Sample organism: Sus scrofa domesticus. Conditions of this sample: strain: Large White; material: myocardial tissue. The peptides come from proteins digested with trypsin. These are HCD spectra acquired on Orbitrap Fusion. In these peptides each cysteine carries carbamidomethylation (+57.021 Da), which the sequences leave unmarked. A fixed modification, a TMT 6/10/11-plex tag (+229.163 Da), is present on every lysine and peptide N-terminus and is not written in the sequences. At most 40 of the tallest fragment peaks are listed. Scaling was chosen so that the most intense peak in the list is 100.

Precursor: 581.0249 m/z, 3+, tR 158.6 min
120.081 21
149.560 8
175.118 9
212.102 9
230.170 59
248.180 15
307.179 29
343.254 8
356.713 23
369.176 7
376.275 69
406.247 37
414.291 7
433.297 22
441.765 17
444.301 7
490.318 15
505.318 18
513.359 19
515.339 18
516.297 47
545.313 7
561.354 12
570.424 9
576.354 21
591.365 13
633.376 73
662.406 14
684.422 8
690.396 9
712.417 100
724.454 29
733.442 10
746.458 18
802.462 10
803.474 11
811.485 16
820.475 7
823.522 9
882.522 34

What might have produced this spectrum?
GASAPVVALLGAEK
Posterior probability: 0.99
Alternative assignments: -

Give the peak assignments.
376.275 → y1 +K
505.318 → y2 +E
576.354 → y3 +A
633.376 → y4 +G
746.458 → y5 +L
516.297 → b4
712.417 → b6 +PV
811.485 → b7 +V
882.522 → b8 +A
684.422 → a6
230.170 → cleaved tag

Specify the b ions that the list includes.
b4, b6, b7 and b8.